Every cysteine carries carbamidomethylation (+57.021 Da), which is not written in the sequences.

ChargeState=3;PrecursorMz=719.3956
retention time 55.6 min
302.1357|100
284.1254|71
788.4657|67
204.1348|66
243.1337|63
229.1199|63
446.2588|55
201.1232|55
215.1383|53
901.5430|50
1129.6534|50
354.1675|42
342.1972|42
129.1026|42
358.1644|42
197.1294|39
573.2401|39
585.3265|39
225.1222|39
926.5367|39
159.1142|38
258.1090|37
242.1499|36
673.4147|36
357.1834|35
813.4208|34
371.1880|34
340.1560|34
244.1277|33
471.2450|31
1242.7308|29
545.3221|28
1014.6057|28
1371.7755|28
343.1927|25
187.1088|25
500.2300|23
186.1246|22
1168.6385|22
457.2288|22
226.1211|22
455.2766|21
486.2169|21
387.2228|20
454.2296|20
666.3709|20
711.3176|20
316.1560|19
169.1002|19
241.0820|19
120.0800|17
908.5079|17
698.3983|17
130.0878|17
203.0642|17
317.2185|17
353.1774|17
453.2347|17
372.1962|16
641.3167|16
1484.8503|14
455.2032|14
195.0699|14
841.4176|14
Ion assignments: 129.10 = y1-H2O, 130.09 = y1-NH3, 159.11 = y3^2, 169.10 = b2-H2O, 186.12 = y2-H2O, 187.11 = b2, 204.13 = y2, 284.13 = b3-H2O, 302.14 = b3, 317.22 = y3, 358.16 = internal-ELD, 446.26 = y4, 457.23 = internal-DLID, 471.25 = internal-LELD, 486.22 = internal-DIQE, 545.32 = y5, 673.41 = y6, 788.47 = y7, 901.54 = y8, 1014.61 = y9, 1129.65 = y10, 1242.73 = y11, 1371.78 = y12, 1484.85 = y13
Candidate: VSDIQELELDLIDKVEIGK (99%)
PTMs: none
Molecular formula: C95H162N22O34
Precursor mass error: +1.2 ppm
Explained intensity: 44%
Bond coverage: 14 of 18
From protein: Nucleoporin 210 like (NUP210L, G1T214)
Taxon: Oryctolagus cuniculus
Precursor neutral mass: 2155.165 Da

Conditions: Sample: Oryctolagus cuniculus cuniculus. Experimental condition: strain: paternal line R; material: spermatozoa. Proteolysis was carried out with trypsin. Data acquired on TripleTOF 5600.